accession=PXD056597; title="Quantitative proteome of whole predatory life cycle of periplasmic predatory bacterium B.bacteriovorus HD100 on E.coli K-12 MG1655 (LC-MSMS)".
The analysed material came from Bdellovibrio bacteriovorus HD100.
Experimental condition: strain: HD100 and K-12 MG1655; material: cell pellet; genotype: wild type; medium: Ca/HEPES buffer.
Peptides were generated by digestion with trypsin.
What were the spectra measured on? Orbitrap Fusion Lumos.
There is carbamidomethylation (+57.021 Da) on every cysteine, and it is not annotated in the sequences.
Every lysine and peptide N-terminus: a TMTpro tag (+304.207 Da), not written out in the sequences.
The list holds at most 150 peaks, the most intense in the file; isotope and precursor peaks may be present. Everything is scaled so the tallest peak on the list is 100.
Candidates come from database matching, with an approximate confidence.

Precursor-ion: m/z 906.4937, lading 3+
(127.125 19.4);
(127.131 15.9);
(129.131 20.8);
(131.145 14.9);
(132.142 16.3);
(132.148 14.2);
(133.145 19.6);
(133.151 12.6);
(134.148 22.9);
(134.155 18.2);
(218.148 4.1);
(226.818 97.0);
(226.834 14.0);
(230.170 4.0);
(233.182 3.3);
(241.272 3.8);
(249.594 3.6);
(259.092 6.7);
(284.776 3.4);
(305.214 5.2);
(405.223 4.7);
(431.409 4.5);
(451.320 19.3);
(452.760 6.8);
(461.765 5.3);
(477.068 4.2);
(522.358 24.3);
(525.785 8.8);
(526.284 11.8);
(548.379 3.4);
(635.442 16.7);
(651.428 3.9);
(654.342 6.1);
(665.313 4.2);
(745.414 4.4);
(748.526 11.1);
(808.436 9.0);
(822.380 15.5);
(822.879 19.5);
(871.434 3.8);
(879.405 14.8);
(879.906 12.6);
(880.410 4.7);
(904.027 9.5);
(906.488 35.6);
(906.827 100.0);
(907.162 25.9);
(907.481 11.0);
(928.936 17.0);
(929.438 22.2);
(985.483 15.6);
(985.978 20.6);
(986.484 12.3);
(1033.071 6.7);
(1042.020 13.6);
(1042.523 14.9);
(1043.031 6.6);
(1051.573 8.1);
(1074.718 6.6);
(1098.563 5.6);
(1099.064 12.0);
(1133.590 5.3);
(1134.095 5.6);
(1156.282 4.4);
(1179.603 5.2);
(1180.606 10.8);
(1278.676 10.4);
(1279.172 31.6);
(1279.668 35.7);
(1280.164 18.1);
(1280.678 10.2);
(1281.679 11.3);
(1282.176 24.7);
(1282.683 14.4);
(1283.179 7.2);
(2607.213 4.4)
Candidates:
  FSDEEMREVTDNVLLIAK, very strong
Molecular formula: C107[13C]14H199N25[15N]4O38S
Bond coverage: 9 of 17
Peaks accounted for: 906.827 -> p^3+ 13C, 906.488 -> p^3+, 907.162 -> p^3+ 13C2, 522.358 -> y2, 134.148 -> reporter ion, 929.438 -> b13^2+ 13C, 129.131 -> reporter ion, 985.978 -> b14^2+ 13C, 133.145 -> reporter ion, 822.879 -> b11^2+ 13C, 127.125 -> reporter ion, 451.320 -> y1, 134.155 -> reporter ion, 928.936 -> b13^2+, 635.442 -> y3, 132.142 -> reporter ion, 127.131 -> reporter ion, 985.483 -> b14^2+, 822.380 -> b11^2+, 1042.523 -> b15^2+ 13C, 131.145 -> reporter ion, 879.405 -> b12^2+, 132.148 -> reporter ion, 1042.020 -> b15^2+, 879.906 -> b12^2+ 13C, 133.151 -> reporter ion, 986.484 -> b14^2+ 13C2, 1099.064 -> b16^2+ 13C, 748.526 -> y4, 1043.031 -> b15^2+ 13C2, 1074.718 -> y7, 654.342 -> b3, 1134.095 -> y17^2+ 13C, 1098.563 -> b16^2+, 1133.590 -> y17^2+, 305.214 -> cleaved tag, 880.410 -> b12^2+ 13C2